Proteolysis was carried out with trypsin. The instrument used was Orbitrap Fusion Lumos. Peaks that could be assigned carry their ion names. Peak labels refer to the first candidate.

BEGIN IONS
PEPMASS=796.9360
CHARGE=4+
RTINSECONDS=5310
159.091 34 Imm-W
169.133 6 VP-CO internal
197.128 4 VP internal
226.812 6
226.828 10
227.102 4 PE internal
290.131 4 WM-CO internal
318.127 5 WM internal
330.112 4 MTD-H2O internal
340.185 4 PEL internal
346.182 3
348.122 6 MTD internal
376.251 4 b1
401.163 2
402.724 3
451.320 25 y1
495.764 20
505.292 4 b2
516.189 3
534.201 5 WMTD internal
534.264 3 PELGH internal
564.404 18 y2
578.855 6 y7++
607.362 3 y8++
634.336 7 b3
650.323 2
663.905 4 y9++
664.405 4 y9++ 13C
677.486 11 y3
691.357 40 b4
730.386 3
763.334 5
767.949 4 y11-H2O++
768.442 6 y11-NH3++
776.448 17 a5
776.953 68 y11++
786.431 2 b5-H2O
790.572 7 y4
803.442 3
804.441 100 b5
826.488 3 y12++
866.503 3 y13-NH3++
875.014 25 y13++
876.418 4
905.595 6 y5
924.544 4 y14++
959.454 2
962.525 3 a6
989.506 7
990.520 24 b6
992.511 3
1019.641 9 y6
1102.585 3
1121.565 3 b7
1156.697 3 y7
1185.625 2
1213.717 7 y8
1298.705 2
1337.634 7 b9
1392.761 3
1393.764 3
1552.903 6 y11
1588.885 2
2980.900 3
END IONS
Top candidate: [TMTpro]-AEEGIWMTDVPVPELGHNDLLIK[TMTpro] - 99%
Chemical formula: C132[13C]14H232N30[15N]4O42S
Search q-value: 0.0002
Observed mass: 3183.715 Da